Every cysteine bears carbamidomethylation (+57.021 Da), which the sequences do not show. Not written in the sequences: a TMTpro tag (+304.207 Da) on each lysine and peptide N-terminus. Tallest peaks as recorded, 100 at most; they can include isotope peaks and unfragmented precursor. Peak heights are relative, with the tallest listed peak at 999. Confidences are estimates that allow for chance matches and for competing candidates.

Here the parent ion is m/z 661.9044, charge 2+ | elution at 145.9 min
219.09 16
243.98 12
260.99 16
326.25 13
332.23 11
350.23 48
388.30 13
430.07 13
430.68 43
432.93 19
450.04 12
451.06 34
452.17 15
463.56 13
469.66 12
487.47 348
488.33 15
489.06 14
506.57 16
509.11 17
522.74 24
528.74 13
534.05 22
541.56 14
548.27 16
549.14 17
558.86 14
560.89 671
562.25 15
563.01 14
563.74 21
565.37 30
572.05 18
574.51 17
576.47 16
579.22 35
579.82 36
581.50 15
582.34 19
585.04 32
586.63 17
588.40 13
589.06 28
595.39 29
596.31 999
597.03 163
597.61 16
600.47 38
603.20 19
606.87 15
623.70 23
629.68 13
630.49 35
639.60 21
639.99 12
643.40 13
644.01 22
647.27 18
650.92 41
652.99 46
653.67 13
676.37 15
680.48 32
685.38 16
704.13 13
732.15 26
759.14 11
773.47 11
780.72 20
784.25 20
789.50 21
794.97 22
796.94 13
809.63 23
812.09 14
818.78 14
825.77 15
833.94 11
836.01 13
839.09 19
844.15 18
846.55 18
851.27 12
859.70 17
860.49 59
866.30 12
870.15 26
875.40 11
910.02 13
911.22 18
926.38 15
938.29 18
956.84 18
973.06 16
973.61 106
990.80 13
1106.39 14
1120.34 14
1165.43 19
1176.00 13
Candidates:
- GAVGSLALFAL [probable, 90%]
Monoisotopic mass: 1321.7930 Da
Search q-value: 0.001
From protein: Glutathione S-transferase 3, mitochondrial (Mgst3, Q9CPU4)
Location: 115-125
Species: Mus musculus
Termini: one end was not made by the enzyme
Order not shown by the fragments: G1-L6, F9-L11
Ions assigned: 973.61 is b8; 860.49 is b7; 350.23 is y3; 652.99 is precursor-H2O++; 789.50 is b6

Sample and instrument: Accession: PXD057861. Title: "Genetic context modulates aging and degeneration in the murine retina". Derived from Mus musculus. Half retinas extracted in methanol:acetonitrile:water, protein pellets resolubilized, reduced, alkylated, trypsin digested, C18 cleaned, TMTpro 16-plex labelled with pooled carrier; nanoLC 180 min on Orbitrap Eclipse with FAIMS, SPS MS3 real-time search, positive mode. The sample: material: retina; mixed conditions: nine mouse strains at 4, 12 and 18 months, both sexes, plus pooled carrier channel. The proteins had been digested by trypsin. These are CID spectra acquired on Orbitrap Eclipse. Fragment m/z values are accurate only to about 0.5.